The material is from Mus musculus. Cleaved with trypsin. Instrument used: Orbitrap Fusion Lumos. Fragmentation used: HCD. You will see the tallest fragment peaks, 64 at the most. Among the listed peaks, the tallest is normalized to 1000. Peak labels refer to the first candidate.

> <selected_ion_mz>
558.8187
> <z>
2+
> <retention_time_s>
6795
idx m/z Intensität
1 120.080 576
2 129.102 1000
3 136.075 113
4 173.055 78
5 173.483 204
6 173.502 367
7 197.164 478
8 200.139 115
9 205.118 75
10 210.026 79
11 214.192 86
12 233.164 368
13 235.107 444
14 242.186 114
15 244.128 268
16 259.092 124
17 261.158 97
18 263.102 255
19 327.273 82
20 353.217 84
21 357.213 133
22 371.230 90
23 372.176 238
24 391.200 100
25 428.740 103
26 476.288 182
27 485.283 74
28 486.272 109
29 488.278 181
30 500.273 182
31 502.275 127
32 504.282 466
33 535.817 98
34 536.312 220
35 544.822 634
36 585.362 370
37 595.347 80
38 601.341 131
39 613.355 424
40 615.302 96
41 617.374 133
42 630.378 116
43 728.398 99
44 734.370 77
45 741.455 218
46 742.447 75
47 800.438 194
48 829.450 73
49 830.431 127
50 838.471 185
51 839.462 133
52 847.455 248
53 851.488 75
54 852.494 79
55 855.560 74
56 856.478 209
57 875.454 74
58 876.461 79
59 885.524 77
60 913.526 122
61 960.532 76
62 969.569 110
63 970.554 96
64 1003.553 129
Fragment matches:
a2 214.192
b2 242.186
y4-NH3++ 244.128
b3-H2O 353.217
b3 371.230
y3 391.200
y4-H2O 486.272
b4 500.273
y4 504.282
a5 585.362
b5-H2O 595.347
b5 613.355
y5 617.374
y6-H2O 728.398
y7 875.454
y7 M+1 876.461
Top candidate: KLEELLSER
Assignment confidence: good, 95%
Modified residues: none
Formula: C48H85N13O17
Calculated mass: 1115.6186 Da
Error: +3.8 ppm
Share of listed intensity explained: 23%
Backbone bonds with an ion: 5 of 8
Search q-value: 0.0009
Source protein: Protein PTHB1 (Bbs9, Q811G0)
Observed mass: 1115.623 Da